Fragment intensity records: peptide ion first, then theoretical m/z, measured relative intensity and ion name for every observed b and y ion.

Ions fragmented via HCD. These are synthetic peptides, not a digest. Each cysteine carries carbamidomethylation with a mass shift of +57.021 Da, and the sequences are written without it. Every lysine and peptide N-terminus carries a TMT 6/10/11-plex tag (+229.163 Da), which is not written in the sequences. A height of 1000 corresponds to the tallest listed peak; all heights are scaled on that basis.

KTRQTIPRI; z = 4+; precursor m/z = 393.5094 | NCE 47
132.102; 70 "y1",
282.197; 120 "b3(3+)",
288.203; 120 "y2",
294.218; 340 "b1(2+)",
324.883; 60 "b4(3+)",
344.742; 210 "b2(2+)",
358.566; 100 "b5(3+)",
385.256; 1000 "y3",
422.792; 350 "b3(2+)",
442.277; 90 "y7(2+)",
486.821; 50 "b4(2+)",
498.340; 130 "y4",
537.345; 120 "b5(2+)",
599.388; 90 "y5"

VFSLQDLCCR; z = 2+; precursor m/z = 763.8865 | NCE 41
175.119; 640 "y1",
329.239; 780 "b1",
335.150; 190 "y2",
476.307; 350 "b2",
495.180; 150 "y3",
563.339; 490 "b3",
608.264; 1000 "y4",
676.423; 240 "b4",
723.291; 140 "y5",
804.482; 90 "b5",
919.509; 650 "b6",
1051.466; 170 "y8",
1198.534; 310 "y9",
1352.654; 60 "b9"

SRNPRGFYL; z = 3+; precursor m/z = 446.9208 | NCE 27
132.102; 1000 "y1",
237.155; 750 "b2(2+)",
294.177; 785 "b3(2+)",
295.165; 357 "y2",
328.182; 107 "y5(2+)",
420.754; 179 "b5(2+)",
449.264; 71 "b6(2+)",
522.799; 250 "b7(2+)",
604.330; 536 "b8(2+)",
752.409; 357 "y6",
866.452; 179 "y7"

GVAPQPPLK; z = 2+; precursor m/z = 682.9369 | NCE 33
287.192; 130 "b1",
342.236; 130 "y4(2+)",
376.276; 260 "y1",
386.260; 520 "b2",
454.792; 30 "y6(2+)",
457.297; 1000 "b3",
489.360; 20 "y2",
490.311; 20 "y7(2+)",
554.350; 50 "b4",
586.413; 140 "y3",
682.409; 630 "b5",
779.461; 20 "b6",
811.524; 30 "y5",
908.577; 360 "y6",
979.614; 110 "y7",
989.598; 40 "b8",
1078.682; 20 "y8"

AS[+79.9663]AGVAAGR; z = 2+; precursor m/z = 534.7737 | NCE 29
175.119; 270 "y1",
232.140; 160 "y2",
301.207; 220 "b1",
303.178; 140 "y3",
374.215; 400 "y4",
468.206; 370 "b2",
530.305; 250 "y6",
601.342; 1000 "y7",
695.333; 290 "b5",
766.370; 180 "b6",
837.407; 130 "b7",
894.428; 90 "b8"

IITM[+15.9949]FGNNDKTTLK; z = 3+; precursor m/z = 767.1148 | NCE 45
343.254; 1000 "b1",
376.276; 440 "y1",
456.338; 400 "b2",
489.360; 190 "y2",
524.860; 220 "y5(2+)",
557.386; 270 "b3",
582.374; 20 "y6(2+)",
590.407; 210 "y3",
639.395; 20 "y7(2+)",
691.455; 180 "y4",
696.417; 10 "y8(2+)",
704.421; 10 "b4",
724.927; 30 "y9(2+)",
798.461; 20 "y10(2+)",
1048.713; 30 "y5"

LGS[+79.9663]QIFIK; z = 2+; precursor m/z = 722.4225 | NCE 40
343.254; 500 "b1",
376.276; 1000 "y1",
400.276; 320 "b2",
489.360; 410 "y2",
636.428; 590 "y3",
749.512; 150 "y4",
808.417; 40 "b5",
877.571; 110 "y5",
955.485; 30 "b6"

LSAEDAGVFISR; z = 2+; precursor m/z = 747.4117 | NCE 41
175.119; 500 "y1",
262.151; 130 "y2",
343.254; 370 "b1",
375.235; 40 "y3",
430.286; 200 "b2",
501.323; 120 "b3",
522.303; 90 "y4",
621.372; 30 "y5",
630.366; 150 "b4",
678.393; 90 "y6",
745.393; 580 "b5",
749.430; 1000 "y7",
816.430; 150 "b6",
864.457; 160 "y8",
873.452; 830 "b7",
972.520; 360 "b8",
993.500; 60 "y9",
1064.537; 90 "y10",
1119.588; 110 "b9",
1151.569; 270 "y11",
1232.672; 10 "b10"

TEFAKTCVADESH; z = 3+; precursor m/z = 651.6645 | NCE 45
156.077; 1000 "y1",
243.109; 210 "y2",
331.218; 80 "b1",
372.151; 30 "y3",
460.260; 210 "b2",
487.178; 20 "y4",
518.316; 140 "b5(2+)",
558.215; 10 "y5",
568.839; 50 "b6(2+)",
607.329; 160 "b3",
648.855; 140 "b7(2+)",
678.366; 90 "b4",
698.389; 30 "b8(2+)",
791.421; 100 "b10(2+)"

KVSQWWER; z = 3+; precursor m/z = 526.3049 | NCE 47
175.119; 1000 "y1",
294.218; 210 "b1(2+)",
304.162; 110 "y2",
343.752; 150 "b2(2+)",
387.268; 380 "b3(2+)",
451.297; 430 "b4(2+)",
490.241; 130 "y3",
544.337; 50 "b5(2+)",
587.428; 110 "b1",
676.320; 90 "y4",
686.497; 30 "b2",
773.529; 40 "b3",
804.379; 30 "y5",
891.411; 70 "y6",
901.587; 60 "b4",
990.479; 70 "y7"

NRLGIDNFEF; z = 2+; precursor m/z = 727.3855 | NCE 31
166.086; 60 "y1",
295.129; 20 "y2",
344.213; 20 "b1",
392.256; 20 "b5(2+)",
449.769; 1000 "b6(2+)",
500.314; 40 "b2",
506.790; 250 "b7(2+)",
556.240; 10 "y4",
580.325; 250 "b8(2+)",
613.398; 20 "b3",
644.846; 850 "b9(2+)",
783.504; 30 "b5",
898.531; 130 "b6",
1012.574; 110 "b7",
1110.558; 20 "y9",
1159.642; 60 "b8",
1288.685; 40 "b9"